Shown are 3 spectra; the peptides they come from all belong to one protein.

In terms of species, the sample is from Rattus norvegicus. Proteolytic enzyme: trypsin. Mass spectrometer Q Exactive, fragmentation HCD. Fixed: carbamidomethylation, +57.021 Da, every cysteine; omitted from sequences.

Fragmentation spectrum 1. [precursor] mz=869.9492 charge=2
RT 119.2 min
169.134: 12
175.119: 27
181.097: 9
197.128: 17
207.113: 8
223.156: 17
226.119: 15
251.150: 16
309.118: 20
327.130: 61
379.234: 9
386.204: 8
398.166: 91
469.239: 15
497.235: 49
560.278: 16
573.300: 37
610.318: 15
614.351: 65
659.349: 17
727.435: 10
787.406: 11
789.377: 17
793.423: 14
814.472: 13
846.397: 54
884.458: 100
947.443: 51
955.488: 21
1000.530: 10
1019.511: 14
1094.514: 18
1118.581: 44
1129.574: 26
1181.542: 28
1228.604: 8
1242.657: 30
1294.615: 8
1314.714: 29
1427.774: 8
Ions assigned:
614.351 → y5
727.435 → y6
814.472 → y7
1000.530 → y9
1129.574 → y10
1242.657 → y11
327.130 → b3
398.166 → b4
497.235 → b5
610.318 → b6
386.204 → y3-H2O
309.118 → b3-H2O
469.239 → a5
Proposed peptides:
- [Gln->pyro-Glu]-QSQAVIEDASLPLEQK	confident

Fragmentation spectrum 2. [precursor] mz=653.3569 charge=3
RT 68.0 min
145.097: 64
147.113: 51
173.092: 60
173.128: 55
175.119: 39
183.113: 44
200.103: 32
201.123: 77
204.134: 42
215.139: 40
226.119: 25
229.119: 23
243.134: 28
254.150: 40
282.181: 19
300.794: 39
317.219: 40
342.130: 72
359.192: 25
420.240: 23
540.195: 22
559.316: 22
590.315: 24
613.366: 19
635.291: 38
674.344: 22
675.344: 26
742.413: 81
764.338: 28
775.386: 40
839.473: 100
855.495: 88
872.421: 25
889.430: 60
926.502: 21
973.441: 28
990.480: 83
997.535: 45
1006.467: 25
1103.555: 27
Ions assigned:
147.113 → y1
317.219 → y3
559.316 → y5
674.344 → y6
775.386 → y7
889.430 → y8
990.480 → y9
1103.555 → y10
613.366 → b6
742.413 → b7
855.495 → b8
872.421 → y8-NH3
973.441 → y9-NH3
Proposed peptides:
- KKGGEIEILTNTDNQGIK	confident

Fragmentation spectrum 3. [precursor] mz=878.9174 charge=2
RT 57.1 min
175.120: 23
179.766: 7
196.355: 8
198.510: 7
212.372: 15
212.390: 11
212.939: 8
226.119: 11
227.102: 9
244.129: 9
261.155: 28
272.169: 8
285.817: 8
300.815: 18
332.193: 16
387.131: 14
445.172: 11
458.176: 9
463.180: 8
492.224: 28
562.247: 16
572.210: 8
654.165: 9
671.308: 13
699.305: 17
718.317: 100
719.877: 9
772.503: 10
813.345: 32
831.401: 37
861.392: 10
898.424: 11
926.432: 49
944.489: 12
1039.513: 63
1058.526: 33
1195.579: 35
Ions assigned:
261.155 → y2
332.193 → y3
492.224 → y4
718.317 → y6
831.401 → y7
944.489 → y8
1058.526 → y9
1195.579 → y10
463.180 → b5
562.247 → b6
699.305 → b7
813.345 → b8
926.432 → b9
1039.513 → b10
244.129 → y2-NH3
445.172 → b5-H2O
671.308 → a7
227.102 → internal PE
387.131 → internal PEC
572.210 → internal PECAN
Proposed peptides:
- SSSSNVHNILPECANK	confident

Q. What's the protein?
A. IQ motif containing GTPase activating protein 2 (Iqgap2, A0A8I6AM38).